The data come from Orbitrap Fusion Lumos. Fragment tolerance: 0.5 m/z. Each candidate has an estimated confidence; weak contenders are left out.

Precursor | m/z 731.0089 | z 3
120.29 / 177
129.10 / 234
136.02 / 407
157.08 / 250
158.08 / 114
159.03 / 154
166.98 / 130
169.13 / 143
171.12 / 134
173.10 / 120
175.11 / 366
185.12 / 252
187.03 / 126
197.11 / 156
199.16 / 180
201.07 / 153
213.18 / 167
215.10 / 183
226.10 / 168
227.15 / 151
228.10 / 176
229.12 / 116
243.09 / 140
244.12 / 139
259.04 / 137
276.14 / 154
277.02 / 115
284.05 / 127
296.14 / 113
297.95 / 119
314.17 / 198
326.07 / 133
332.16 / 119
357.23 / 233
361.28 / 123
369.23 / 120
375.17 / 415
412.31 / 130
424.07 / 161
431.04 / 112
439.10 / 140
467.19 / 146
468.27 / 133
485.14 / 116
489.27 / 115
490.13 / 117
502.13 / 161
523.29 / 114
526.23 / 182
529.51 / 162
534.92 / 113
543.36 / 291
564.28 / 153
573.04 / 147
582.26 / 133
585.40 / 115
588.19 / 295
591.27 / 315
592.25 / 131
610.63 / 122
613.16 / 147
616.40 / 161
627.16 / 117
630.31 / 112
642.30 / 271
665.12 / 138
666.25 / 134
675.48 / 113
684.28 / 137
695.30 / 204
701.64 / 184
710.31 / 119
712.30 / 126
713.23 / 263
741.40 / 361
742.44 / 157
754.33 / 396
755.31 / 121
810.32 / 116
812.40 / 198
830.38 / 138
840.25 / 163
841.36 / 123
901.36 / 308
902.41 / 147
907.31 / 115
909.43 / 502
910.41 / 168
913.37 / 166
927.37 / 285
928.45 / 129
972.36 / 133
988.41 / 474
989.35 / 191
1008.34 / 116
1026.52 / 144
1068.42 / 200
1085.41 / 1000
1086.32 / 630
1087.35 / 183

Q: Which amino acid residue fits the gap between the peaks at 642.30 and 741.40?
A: The separation is 99.10, consistent with valine (V) at residue mass 99.07.

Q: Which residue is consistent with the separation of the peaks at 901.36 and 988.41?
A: With a residue mass of 87.03, serine (S) matches the gap of 87.05.

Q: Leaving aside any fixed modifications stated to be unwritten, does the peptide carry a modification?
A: The answer is yes: phosphorylation on S9.

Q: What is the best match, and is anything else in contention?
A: KPVVDCVVS(ph)VPSFYTDAER, 90%; else KPVVDCVVSVPS(ph)FYTDAER, 10%
The fragments leave the site open.

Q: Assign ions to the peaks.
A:
136.02	imm. Y
157.08	y1-H2O
175.11	y1
226.10	b2
375.17	y3
490.13	y4
543.36	y9^2
591.27	y5
592.25	y5 iso1
642.30	b6
741.40	b7
742.44	b7 iso1
754.33	y6
755.31	y6 iso1
901.36	y7
902.41	y7 iso1
988.41	y8
989.35	y8 iso1
1085.41	y9
1086.32	y9 iso1